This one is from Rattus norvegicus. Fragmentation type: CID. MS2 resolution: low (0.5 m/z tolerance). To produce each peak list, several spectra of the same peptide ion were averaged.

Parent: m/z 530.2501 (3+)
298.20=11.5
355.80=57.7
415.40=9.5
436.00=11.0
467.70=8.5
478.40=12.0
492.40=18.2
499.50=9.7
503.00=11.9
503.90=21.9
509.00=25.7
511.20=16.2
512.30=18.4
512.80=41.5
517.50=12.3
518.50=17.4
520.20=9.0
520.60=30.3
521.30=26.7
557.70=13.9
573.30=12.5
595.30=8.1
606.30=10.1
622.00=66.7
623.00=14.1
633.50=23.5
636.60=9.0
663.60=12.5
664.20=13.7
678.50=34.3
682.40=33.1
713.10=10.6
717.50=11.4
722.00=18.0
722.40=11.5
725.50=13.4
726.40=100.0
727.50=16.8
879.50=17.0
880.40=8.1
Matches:
#1 HWRDDC[+57.0215]LMQLSK 99%
PTMs: carbamidomethylation on C6
Bond coverage: 10 of 11
Source protein: Lambda-crystallin homolog (Cryl1, Q811X6)
Location: 300-311
Protein's organism: Rattus norvegicus
Residues whose order the peaks leave open: R3-D4
Matched peaks:
* 298.20 = b4(2+)
* 355.80 = b5(2+)
* 436.00 = b6(2+)
* 492.40 = b7(2+)
* 557.70 = b8(2+)
* 595.30 = b4
* 606.30 = y5
* 622.00 = b9(2+)
* 633.50 = y10(2+)
* 678.50 = b10(2+)
* 722.00 = b11(2+)
* 726.40 = y11(2+)
* 879.50 = y7
* 880.40 = y7 13C